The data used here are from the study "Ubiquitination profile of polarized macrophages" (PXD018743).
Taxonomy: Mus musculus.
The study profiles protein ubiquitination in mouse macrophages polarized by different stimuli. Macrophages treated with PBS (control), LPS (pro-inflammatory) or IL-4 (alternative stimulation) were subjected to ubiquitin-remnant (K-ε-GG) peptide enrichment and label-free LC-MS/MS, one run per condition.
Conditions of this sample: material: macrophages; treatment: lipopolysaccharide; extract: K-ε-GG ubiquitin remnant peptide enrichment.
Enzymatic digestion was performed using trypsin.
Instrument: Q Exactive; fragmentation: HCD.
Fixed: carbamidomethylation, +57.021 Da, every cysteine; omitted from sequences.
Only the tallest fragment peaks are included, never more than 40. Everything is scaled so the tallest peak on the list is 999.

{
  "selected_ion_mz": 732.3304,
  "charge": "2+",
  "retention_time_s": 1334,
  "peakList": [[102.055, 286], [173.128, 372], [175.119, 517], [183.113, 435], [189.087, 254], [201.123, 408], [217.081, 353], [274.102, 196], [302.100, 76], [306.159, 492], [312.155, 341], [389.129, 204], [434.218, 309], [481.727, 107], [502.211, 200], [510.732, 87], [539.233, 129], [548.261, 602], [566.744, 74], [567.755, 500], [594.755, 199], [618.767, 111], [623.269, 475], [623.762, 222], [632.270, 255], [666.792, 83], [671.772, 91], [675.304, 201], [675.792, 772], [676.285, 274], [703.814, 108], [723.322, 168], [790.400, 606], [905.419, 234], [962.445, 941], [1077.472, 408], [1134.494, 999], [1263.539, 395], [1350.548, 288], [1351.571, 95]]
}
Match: LSEGDGDK[+114.0429]NQMR 99%
Formula: C56H94N20O24S | Calculated monoisotopic mass: 1462.6471 Da | Precursor error: -0.6 ppm | Matched intensity: 87% | Backbone bonds with an ion: 11 of 11 | Source protein: Ras-GEF domain-containing family member 1B (Rasgef1b, Q8JZL7) | Location: 93-104
Peaks accounted for: 102.055 (Imm-E); 173.128 (a2); 175.119 (y1); 183.113 (b2-H2O); 189.087 (internal-SE-CO); 201.123 (b2); 217.081 (internal-SE); 274.102 (internal-SEG); 302.100 (internal-EGD); 306.159 (y2); 312.155 (b3-H2O); 389.129 (internal-SEGD); 434.218 (y3); 481.727 (y7++); 502.211 (b5); 539.233 (y8++); 548.261 (y4); 567.755 (y9++); 623.269 (y10-H2O++); 623.762 (y10-NH3++); 632.270 (y10++); 675.792 (y11++); 723.322 (parent-H2O++); 790.400 (y5); 905.419 (y6); 962.445 (y7); 1077.472 (y8); 1134.494 (y9); 1263.539 (y10)